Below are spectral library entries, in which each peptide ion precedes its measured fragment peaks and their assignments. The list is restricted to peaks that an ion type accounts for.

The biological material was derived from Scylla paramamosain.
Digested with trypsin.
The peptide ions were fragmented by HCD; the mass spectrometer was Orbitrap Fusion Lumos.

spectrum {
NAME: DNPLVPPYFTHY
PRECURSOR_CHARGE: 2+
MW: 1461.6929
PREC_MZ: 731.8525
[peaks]
* 110.07 [100] [imm. H]
* 120.08 [97] [imm. F]
* 136.08 [58] [imm. Y]
* 182.08 [9] [y1]
* 230.08 [54] [b2]
* 299.14 [13] [a3]
* 310.21 [8] [int PLV]
* 319.14 [23] [y2]
* 327.13 [36] [b3]
* 358.18 [11] [int PPY]
* 420.19 [10] [y3]
* 505.24 [17] [int PPYF]
* 606.29 [9] [int PPYFT]
* 743.35 [9] [int PPYFTH]
* 827.37 [11] [y6]
* 906.41 [9] [y7-H2O]
* 924.42 [42] [y7]
}
Estimated probability: 99%

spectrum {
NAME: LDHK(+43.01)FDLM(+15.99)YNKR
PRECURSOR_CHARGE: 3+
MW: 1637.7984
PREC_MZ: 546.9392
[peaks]
* 110.07 [53] [imm. H]
* 120.08 [42] [imm. F]
* 136.08 [59] [imm. Y]
* 158.09 [15] [y1-NH3]
* 175.12 [77] [y1]
* 201.12 [28] [a2]
* 225.10 [10] [int DH-CO]
* 229.12 [14] [b2]
* 235.11 [12] [int FD-CO]
* 253.09 [28] [int DH]
* 263.10 [19] [int FD]
* 303.21 [15] [y2]
* 366.18 [37] [b3]
* 391.68 [12] [b6-NH3 2+]
* 400.23 [27] [y3-NH3]
* 417.26 [42] [y3]
* 520.25 [15] [b4-NH3]
* 537.28 [14] [b4]
* 563.29 [58] [y4-NH3]
* 580.32 [100] [y4]
* 663.36 [32] [y5-CH4SO]
* 667.32 [14] [b5-NH3]
* 684.35 [18] [b5]
* 727.36 [16] [y5]
* 782.35 [46] [b6-NH3]
* 799.37 [40] [b6]
* 895.43 [16] [b7-NH3]
}
Estimated probability: 90%

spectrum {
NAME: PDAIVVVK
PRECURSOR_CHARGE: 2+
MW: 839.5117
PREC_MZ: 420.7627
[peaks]
* 129.10 [34] [y1-H2O]
* 130.09 [37] [y1-NH3]
* 147.11 [50] [y1]
* 157.13 [11] [int AI-CO]
* 159.08 [4] [int DA-CO]
* 171.15 [15] [int VV-CO]
* 185.09 [34] [a2]
* 185.13 [21] [int AI]
* 185.16 [5] [int IV-CO]
* 187.07 [14] [int DA]
* 199.14 [18] [int VV]
* 213.09 [51] [b2]
* 213.16 [13] [int IV]
* 228.17 [7] [y2-H2O]
* 246.18 [39] [y2]
* 256.13 [3] [a3]
* 284.12 [100] [b3]
* 284.20 [36] [int AIV]
* 300.16 [90] [int DAI]
* 312.23 [6] [int IVV]
* 345.25 [22] [y3]
* 369.21 [42] [a4]
* 379.20 [4] [b4-H2O]
* 383.27 [8] [int AIVV]
* 397.21 [60] [b4]
* 399.22 [52] [int DAIV]
* 444.32 [14] [y4]
* 468.28 [23] [a5]
* 496.28 [26] [b5]
* 557.40 [3] [y5]
* 628.44 [5] [y6]
* 743.46 [9] [y7]
}
Estimated probability: 99%